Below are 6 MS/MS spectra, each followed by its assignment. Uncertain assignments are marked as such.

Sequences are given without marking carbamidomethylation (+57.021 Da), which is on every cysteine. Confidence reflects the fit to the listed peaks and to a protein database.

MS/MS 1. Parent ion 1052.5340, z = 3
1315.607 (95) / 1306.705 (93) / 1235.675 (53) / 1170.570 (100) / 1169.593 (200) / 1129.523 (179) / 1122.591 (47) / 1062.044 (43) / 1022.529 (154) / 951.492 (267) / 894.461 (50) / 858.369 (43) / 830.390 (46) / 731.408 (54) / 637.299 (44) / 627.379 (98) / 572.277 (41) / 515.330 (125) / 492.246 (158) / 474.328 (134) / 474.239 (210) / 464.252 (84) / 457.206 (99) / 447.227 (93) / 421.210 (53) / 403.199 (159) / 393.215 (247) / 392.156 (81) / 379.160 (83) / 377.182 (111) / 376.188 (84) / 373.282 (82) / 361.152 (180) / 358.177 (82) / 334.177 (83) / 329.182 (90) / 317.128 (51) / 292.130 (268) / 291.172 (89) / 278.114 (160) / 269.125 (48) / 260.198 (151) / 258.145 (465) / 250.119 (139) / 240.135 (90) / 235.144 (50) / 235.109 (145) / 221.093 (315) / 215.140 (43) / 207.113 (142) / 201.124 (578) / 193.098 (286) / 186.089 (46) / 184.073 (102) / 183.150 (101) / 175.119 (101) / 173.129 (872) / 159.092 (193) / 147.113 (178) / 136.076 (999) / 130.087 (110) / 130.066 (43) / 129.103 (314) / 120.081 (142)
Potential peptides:
  SLGYAYVNYNTTADGEKALEELNYTLIK at M+2 (highly likely)
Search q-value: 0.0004
From protein: Polyadenylate-binding protein, cytoplasmic and nuclear (pabp-1, Q7S6N6)
Location: 100-127
Protein's organism: Neurospora crassa
Precursor neutral mass: 3154.580 Da (M+2 peak)
Order not shown by the fragments: S1-L2, Y6-Y9, N10-K17, E20-Y24
Peak assignments:
m/z 136.076: immonium Y
m/z 173.129: a2
m/z 201.124: b2
m/z 258.145: b3
m/z 221.093: int(GY)
m/z 129.103: y1-H2O
m/z 193.098: int(GY-CO)
m/z 292.130: int(GYA)
m/z 393.215: a4
m/z 474.239: b5-H2O
m/z 361.152: int(YNT-H2O)
m/z 147.113: y1
m/z 278.114: int(NY)
m/z 403.199: b4-H2O
m/z 492.246: b5
m/z 260.198: y2
m/z 235.109: int(YA)
m/z 207.113: int(YA-CO)
m/z 250.119: int(NY-CO)
m/z 474.328: y4
m/z 377.182: int(YVN)
m/z 130.087: y1-NH3
m/z 1306.705: y11
m/z 240.135: b3-H2O
m/z 329.182: int(EKA)
m/z 464.252: a5
m/z 379.160: int(YNT)
m/z 334.177: int(LGY)
m/z 373.282: y3
m/z 392.156: int(NYN)
m/z 421.210: b4
m/z 1235.675: y10
m/z 1122.591: y9
m/z 637.299: b6-H2O
m/z 1062.044: y19²⁺
m/z 215.140: int(TL)

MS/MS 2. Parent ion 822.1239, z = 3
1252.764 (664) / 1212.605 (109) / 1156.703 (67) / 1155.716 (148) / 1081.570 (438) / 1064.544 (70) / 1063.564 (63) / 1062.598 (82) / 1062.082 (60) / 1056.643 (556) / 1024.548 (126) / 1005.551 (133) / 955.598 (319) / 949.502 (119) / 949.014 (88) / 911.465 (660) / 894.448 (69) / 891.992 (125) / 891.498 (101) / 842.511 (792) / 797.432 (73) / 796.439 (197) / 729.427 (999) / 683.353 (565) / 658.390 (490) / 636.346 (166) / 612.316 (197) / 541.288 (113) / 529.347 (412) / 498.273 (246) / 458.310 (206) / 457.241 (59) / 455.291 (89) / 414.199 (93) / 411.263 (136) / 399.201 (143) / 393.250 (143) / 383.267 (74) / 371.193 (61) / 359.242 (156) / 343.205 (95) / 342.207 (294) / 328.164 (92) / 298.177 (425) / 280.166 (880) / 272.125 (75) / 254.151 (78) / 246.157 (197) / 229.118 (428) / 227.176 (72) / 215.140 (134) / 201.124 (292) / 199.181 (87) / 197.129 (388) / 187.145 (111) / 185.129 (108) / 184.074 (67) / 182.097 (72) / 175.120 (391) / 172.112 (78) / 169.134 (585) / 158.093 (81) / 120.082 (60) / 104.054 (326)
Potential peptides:
  DLLLLDVTPLSLGIETLGGVFTR and a sodium ion in place of a proton (+21.982 Da), position not fixed by the fragments (about even)
Precursor neutral mass: 2463.350 Da
Peak assignments:
m/z 229.118: b2
m/z 175.120: y1
m/z 342.207: b3
m/z 201.124: a2
m/z 636.346: y6
m/z 1005.551: y19²⁺
m/z 891.992: y17²⁺ iso1
m/z 891.498: y17²⁺
m/z 455.291: b4
m/z 949.014: y18²⁺
m/z 158.093: y1-NH3
m/z 120.082: immonium F
m/z 1062.082: y20²⁺

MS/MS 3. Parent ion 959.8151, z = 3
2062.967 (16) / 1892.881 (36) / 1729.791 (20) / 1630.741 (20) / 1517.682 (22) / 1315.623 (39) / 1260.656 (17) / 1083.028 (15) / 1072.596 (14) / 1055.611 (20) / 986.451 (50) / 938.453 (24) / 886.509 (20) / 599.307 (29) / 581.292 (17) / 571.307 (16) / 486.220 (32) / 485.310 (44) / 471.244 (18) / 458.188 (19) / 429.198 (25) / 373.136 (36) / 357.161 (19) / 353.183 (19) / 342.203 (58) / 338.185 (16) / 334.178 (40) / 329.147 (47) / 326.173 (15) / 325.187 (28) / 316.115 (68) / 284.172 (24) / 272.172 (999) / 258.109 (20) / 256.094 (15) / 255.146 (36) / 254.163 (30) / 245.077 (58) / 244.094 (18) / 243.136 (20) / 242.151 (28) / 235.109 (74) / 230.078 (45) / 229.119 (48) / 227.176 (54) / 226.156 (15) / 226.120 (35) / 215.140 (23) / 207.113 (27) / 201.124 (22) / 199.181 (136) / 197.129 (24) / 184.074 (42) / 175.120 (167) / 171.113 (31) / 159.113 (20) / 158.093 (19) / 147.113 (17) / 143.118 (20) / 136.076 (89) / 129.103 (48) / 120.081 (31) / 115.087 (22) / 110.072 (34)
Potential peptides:
  LLDEAGIYVISDLSEPSTSIN[Deamidated]RDDPR at M+1 (about even)
  LLDEAGIYVISDLSEPSTSINRDDPR at M+2 (less likely)
A deamidated peptide is hard to tell from a heavier isotope of the unmodified one.
From protein: 1,3-beta-glucanosyltransferase (gel-3, Q1K677)
Location: 105-130
Protein's organism: Neurospora crassa
Precursor neutral mass: 2876.423 Da (M+1 peak)
Peak assignments (best match):
m/z 272.172: y2
m/z 175.120: y1
m/z 199.181: a2
m/z 136.076: immonium Y
m/z 316.115: int(DEA)
m/z 342.203: b3
m/z 245.077: int(DE)
m/z 227.176: b2
m/z 229.119: int(LD)
m/z 334.178: int(GIY)
m/z 373.136: int(DEAG)
m/z 255.146: y2-NH3
m/z 171.113: int(GI)
m/z 254.163: y2-H2O
m/z 599.307: b6
m/z 242.151: int(AGI)
m/z 429.198: int(LDEA)
m/z 201.124: int(IS)
m/z 258.109: int(EAG)
m/z 143.118: int(GI-CO)
m/z 158.093: y1-NH3
m/z 471.244: b4
m/z 581.292: b6-H2O
m/z 571.307: a6
m/z 1083.028: y19²⁺

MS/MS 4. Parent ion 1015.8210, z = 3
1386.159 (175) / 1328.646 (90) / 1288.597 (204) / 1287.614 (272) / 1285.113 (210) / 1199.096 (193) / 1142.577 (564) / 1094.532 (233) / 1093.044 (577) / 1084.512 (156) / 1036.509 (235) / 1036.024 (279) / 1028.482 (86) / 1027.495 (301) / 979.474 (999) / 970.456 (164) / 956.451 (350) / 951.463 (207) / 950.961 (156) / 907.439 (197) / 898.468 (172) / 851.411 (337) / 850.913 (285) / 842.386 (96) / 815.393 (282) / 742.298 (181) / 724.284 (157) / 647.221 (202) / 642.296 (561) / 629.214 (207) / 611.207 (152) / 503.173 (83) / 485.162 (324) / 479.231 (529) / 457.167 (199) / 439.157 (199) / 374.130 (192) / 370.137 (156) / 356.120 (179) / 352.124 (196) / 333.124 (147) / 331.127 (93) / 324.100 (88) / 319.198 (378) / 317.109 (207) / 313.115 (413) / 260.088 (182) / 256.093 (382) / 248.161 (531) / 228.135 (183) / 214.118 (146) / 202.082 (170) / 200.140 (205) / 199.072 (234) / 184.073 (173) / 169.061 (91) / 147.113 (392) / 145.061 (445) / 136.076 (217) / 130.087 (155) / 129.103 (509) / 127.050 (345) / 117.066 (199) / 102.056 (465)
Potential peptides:
  GSEGGSGDIVNIGSIAGREPYAGGSIYCATK at M+2 (almost certain)
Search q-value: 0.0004
From protein: Oxidoreductase (NCU08044, Q7SAJ7)
Location: 221-251
Protein's organism: Neurospora crassa
Precursor neutral mass: 3044.441 Da (M+2 peak)
Order not shown by the fragments: G1-S2, E3-G4, S6-D8, G17-E19, P20-Y21, G23-I26
Peak assignments:
m/z 979.474: y19²⁺
m/z 1093.044: y21²⁺
m/z 1142.577: y22²⁺
m/z 642.296: y5
m/z 248.161: y2
m/z 479.231: y4
m/z 129.103: y1-H2O
m/z 102.056: immonium E
m/z 145.061: b2
m/z 313.115: b4-H2O
m/z 147.113: y1
m/z 256.093: b3-H2O
m/z 319.198: y3
m/z 956.451: y9
m/z 127.050: b2-H2O
m/z 851.411: y16²⁺ iso1
m/z 1027.495: y10
m/z 850.913: y16²⁺
m/z 815.393: y15²⁺
m/z 1036.024: y20²⁺
m/z 1287.614: y12
m/z 136.076: immonium Y
m/z 951.463: y18²⁺ iso1
m/z 317.109: int(GSGD)
m/z 629.214: b8-H2O
m/z 200.140: int(NI-CO)
m/z 647.221: b8
m/z 117.066: a2
m/z 457.167: b6-H2O
m/z 907.439: y17²⁺
m/z 1199.096: y23²⁺
m/z 228.135: int(NI)
m/z 260.088: int(SGD)
m/z 742.298: b9-H2O
m/z 184.073: int(GGS-H2O)
m/z 202.082: int(GGS)
m/z 970.456: y19-H2O²⁺
m/z 950.961: y18²⁺
m/z 1084.512: y21-NH3²⁺
m/z 370.137: b5-H2O
m/z 130.087: y1-NH3
m/z 333.124: int(CAT)
m/z 214.118: int(VN)
m/z 842.386: y16-NH3²⁺
m/z 331.127: b4
m/z 1328.646: y26²⁺
m/z 324.100: int(YC)

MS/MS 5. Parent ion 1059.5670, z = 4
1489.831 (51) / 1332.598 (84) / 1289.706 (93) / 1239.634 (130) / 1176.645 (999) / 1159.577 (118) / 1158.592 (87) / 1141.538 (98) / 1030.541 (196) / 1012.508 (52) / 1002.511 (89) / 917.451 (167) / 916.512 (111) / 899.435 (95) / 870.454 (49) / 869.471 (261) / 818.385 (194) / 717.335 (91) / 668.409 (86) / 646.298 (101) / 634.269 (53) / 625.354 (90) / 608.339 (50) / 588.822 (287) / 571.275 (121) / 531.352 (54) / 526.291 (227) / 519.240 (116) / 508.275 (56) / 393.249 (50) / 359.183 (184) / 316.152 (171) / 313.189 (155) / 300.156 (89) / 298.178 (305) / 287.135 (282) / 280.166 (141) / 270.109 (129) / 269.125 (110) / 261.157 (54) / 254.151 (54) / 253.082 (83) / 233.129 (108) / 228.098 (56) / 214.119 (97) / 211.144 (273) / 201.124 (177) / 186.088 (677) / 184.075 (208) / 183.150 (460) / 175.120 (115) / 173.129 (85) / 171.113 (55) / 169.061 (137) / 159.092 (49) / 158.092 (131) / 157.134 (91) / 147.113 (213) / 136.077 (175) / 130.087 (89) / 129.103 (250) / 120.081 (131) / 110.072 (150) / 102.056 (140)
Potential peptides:
  NATPISLDVTNDEALDAEVAKHDLVISLIPYTFHATVIK at M+1 (about even)
Precursor neutral mass: 4234.239 Da (M+1 peak)
Peak assignments:
m/z 1176.645: y10
m/z 186.088: b2
m/z 298.178: int(PIS)
m/z 588.822: y10²⁺
m/z 287.135: b3
m/z 129.103: y1-H2O
m/z 526.291: int(PISLD)
m/z 147.113: y1
m/z 136.077: immonium Y
m/z 316.152: int(SLD)
m/z 110.072: immonium H
m/z 280.166: int(PIS-H2O)
m/z 102.056: immonium E
m/z 169.061: b2-NH3
m/z 158.092: a2
m/z 120.081: immonium F
m/z 270.109: b3-NH3
m/z 916.512: y8
m/z 269.125: b3-H2O
m/z 646.298: int(PYTFH)
m/z 1289.706: y11
m/z 717.335: int(PYTFHA)
m/z 625.354: int(PISLDV)
m/z 300.156: int(ALD)
m/z 130.087: y1-NH3
m/z 668.409: y6
m/z 531.352: y5
m/z 1489.831: y13

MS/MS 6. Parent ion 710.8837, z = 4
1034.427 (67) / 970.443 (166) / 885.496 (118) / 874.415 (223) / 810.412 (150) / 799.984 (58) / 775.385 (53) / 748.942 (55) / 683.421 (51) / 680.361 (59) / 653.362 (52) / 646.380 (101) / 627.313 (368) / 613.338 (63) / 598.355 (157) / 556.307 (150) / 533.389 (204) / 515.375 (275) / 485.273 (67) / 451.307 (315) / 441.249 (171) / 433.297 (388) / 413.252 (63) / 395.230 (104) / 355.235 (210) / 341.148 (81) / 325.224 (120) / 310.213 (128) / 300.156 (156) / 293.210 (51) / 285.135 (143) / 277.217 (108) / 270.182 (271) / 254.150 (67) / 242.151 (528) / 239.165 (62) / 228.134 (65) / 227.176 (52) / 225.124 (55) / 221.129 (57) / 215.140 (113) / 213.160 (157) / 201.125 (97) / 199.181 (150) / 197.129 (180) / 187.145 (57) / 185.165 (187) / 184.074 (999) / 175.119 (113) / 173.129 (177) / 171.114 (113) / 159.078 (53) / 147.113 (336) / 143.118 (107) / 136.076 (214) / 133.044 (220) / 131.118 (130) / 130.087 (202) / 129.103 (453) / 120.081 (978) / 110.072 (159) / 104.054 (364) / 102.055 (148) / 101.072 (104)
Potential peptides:
  IQLIDNLLDKVNTLIVCGGM[Oxidation]AFTFK at M+1 (more likely than not)
  IQLIDN[Deamidated]LLDKVNTLIVCGGM[Oxidation]AFTFK (less likely)
  IQLIDNLLDKVN[Deamidated]TLIVCGGM[Oxidation]AFTFK (less likely)
A deamidated peptide is hard to tell from a heavier isotope of the unmodified one.
From protein: Phosphoglycerate kinase (pgk-1, P38667)
Location: 221-245
Protein's organism: Neurospora crassa
Precursor neutral mass: 2839.506 Da (M+1 peak)
Peak assignments (best match):
m/z 120.081: immonium F
m/z 242.151: b2
m/z 129.103: y1-H2O
m/z 104.054: immonium M
m/z 147.113: y1
m/z 874.415: y8
m/z 133.044: immonium C(cam)
m/z 355.235: b3
m/z 130.087: y1-NH3
m/z 970.443: y9-CH4SO
m/z 810.412: y8-CH4SO
m/z 101.072: immonium Q
m/z 395.230: y3
m/z 613.338: y5
m/z 680.361: b6-NH3
m/z 225.124: b2-NH3

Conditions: The biological material was derived from Neurospora crassa. Recorded for this sample: strain: FGSC 2489; genotype: wild type; medium: Vogel's salts, pre-grown on 2% sucrose; treatment: D-xylose; dose: 2 mM; time: 2 minute. Digestion protease: trypsin. These spectra were measured on Q Exactive.